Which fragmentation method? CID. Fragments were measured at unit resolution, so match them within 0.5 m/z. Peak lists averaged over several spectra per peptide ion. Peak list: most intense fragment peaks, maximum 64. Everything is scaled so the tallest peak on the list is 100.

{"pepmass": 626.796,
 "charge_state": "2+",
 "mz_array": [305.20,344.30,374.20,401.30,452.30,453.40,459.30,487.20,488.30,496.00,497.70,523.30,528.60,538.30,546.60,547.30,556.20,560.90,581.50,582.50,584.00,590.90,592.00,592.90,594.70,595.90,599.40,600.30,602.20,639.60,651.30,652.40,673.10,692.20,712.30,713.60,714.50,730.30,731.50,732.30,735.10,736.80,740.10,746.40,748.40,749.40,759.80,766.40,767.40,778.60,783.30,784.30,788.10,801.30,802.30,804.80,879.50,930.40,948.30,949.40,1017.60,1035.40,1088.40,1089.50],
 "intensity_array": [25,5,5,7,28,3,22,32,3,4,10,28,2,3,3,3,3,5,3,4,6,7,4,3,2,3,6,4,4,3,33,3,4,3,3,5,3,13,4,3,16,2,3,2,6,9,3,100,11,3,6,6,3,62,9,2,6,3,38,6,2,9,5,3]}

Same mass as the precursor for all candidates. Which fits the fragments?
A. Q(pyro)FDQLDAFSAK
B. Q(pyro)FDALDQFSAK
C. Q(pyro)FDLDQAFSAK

The answer is Q(pyro)FDLDQAFSAK, option C. Matched b and y fragment ions: 10 for A, 9 for B and 14 for C.

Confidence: 99%
Peak annotations:
| m/z | ion |
|---|---|
| 305.20 | y_3 |
| 452.30 | y_4 |
| 523.30 | y_5 |
| 651.30 | y_6 |
| 766.40 | y_7 |
| 879.50 | y_8 |
| 497.70 | y_9^2+ |
| 374.20 | b_3 |
| 487.20 | b_4 |
| 602.20 | b_5 |
| 730.30 | b_6 |
| 801.30 | b_7 |
| 948.30 | b_8 |
| 1035.40 | b_9 |
| 748.40 | y_7-H2O |
| 749.40 | y_7-NH3 |
| 712.30 | b_6-H2O |
| 783.30 | b_7-H2O |
| 784.30 | b_7-NH3 |
| 930.40 | b_8-H2O |
| 1088.40 | b_10-H2O |
| 459.30 | a_4 |
| 453.40 | y_4 M+1 |
| 488.30 | b_4 M+1 |
| 652.40 | y_6 M+1 |
| 767.40 | y_7 M+1 |
| 802.30 | b_7 M+1 |
| 949.40 | b_8 M+1 |